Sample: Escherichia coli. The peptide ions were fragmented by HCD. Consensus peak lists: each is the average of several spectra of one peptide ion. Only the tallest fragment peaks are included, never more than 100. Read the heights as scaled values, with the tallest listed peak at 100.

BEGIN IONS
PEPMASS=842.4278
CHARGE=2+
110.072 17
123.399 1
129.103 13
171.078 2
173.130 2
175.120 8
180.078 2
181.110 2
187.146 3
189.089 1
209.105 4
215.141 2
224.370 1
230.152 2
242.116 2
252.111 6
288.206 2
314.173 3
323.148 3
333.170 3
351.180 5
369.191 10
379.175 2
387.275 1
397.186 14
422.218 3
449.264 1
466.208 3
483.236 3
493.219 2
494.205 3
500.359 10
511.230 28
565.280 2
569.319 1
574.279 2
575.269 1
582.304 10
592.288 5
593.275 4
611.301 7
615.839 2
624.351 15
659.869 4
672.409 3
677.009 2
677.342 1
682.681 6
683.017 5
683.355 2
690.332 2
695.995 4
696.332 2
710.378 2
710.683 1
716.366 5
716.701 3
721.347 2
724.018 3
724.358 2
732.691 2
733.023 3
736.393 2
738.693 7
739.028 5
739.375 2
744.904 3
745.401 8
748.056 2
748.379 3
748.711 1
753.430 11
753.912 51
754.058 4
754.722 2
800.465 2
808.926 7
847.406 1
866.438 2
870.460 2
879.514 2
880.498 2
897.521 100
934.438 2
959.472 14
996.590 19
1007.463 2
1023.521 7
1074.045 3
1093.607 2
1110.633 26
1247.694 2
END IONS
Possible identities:
1. M(ox)STTHNVPQGDLVLR (confidence 0.99)
Modifications: oxidation on M1
Chemical formula: C70H118N22O24S
Monoisotopic mass: 1682.8410 Da
Share of listed intensity explained: 39%
From protein: Acyl-CoA thioester hydrolase YciA (yciA, P0A8Z0)
Residues the ladder does not order: M1-T4, G10-D11
Peaks accounted for:
m/z 897.521: y8
m/z 1110.633: y10
m/z 996.590: y9
m/z 110.072: imm(H)
m/z 624.351: y11²⁺
m/z 500.359: y4
m/z 175.120: y1
m/z 351.180: int HNV
m/z 672.409: y6
m/z 800.465: y7
m/z 1093.607: y10-NH3
m/z 880.498: y8-NH3
m/z 1247.694: y11
m/z 288.206: y2
m/z 615.839: y11-NH3²⁺
m/z 171.078: b2-CH4SO
m/z 879.514: y8-H2O
m/z 449.264: y8²⁺
m/z 387.275: y3